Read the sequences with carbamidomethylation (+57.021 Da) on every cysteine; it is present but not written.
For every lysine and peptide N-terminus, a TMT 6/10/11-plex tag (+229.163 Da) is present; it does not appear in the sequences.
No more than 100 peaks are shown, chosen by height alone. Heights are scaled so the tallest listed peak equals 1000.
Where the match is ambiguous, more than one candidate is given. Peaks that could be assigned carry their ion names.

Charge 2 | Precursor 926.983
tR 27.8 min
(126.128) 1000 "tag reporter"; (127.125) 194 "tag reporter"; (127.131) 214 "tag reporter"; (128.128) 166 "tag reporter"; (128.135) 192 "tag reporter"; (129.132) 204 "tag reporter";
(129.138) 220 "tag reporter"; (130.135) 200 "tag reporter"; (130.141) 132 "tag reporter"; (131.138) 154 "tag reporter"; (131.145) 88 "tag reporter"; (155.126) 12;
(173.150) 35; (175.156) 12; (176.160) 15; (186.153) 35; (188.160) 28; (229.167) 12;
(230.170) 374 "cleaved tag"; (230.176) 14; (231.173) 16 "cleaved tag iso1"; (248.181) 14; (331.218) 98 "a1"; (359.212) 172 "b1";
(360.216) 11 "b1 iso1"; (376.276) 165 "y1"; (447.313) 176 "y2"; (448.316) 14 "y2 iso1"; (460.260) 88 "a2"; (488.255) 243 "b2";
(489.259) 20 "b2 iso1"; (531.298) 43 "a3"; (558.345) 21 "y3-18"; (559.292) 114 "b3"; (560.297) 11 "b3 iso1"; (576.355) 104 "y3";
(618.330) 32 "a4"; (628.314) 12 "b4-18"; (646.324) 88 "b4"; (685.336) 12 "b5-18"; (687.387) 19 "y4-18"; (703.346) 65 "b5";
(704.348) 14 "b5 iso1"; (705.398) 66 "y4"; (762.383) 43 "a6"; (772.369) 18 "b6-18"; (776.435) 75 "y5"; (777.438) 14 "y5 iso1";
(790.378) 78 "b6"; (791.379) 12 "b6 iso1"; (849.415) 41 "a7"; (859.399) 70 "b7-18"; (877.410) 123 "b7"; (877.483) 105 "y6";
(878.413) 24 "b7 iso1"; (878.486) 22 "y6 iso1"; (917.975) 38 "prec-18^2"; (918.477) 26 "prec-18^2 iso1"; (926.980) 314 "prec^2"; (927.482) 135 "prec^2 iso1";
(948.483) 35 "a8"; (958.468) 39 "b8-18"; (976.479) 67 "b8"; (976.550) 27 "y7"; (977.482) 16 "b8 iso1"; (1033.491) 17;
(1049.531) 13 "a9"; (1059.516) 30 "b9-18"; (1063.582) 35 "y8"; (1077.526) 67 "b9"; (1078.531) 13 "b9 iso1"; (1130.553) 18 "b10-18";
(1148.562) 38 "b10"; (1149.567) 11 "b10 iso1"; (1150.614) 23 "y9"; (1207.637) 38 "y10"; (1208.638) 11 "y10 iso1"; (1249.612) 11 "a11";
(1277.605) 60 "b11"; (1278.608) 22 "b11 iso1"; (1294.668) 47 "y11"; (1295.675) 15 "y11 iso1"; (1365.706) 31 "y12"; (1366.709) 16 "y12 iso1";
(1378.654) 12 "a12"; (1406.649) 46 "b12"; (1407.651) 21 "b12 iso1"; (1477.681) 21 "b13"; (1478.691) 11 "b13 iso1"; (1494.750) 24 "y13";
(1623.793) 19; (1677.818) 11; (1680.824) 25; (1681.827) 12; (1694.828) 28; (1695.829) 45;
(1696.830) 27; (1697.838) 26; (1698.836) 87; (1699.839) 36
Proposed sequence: EEASGSSVTAEEAK
Posterior probability: 99%
Also possible: none found
Theoretical neutral mass: 1851.9467 Da
Bond coverage: 13 of 13
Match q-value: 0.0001
Species: Homo sapiens
Order taken from the database: none

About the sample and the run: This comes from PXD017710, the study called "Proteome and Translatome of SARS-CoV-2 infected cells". Sample organism: Homo sapiens. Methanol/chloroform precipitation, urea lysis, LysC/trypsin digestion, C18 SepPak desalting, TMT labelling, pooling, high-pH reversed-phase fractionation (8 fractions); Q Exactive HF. Experimental condition: run type: fraction series; material: cells; fraction: 1. Proteolytic enzyme: trypsin. Instrument: Q Exactive HF; fragmentation: HCD.